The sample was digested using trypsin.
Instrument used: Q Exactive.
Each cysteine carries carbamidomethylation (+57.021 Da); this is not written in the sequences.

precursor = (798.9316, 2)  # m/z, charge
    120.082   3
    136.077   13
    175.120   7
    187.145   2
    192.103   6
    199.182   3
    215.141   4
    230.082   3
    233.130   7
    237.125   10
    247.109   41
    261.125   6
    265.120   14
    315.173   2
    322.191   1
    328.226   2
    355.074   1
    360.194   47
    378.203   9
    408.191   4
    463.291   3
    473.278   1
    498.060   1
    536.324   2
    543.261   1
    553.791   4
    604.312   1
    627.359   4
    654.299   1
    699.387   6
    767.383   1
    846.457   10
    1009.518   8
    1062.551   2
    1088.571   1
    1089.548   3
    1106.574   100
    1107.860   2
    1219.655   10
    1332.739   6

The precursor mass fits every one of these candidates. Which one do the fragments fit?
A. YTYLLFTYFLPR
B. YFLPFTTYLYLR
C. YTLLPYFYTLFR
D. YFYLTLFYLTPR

C
Matching the b and y ions to the spectrum gives 3 for A, 1 for B, 12 for C and 1 for D.

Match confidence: confident, 99%
Assigned peaks:
  120.082 imm F
  136.077 imm Y
  175.120 y1
  187.145 TL-28 internal
  215.141 TL internal
  233.130 PY-28 internal
  237.125 a2
  247.109 b2-18
  261.125 PY internal
  265.120 b2
  322.191 y2
  328.226 TLL internal
  360.194 b3-18
  378.203 b3
  408.191 PYF internal
  473.278 b4-18
  536.324 y4
  553.791 y8^2
  699.387 y5
  846.457 y6
  1009.518 y7
  1088.571 y8-18
  1089.548 y8-17
  1106.574 y8
  1219.655 y9
  1332.739 y10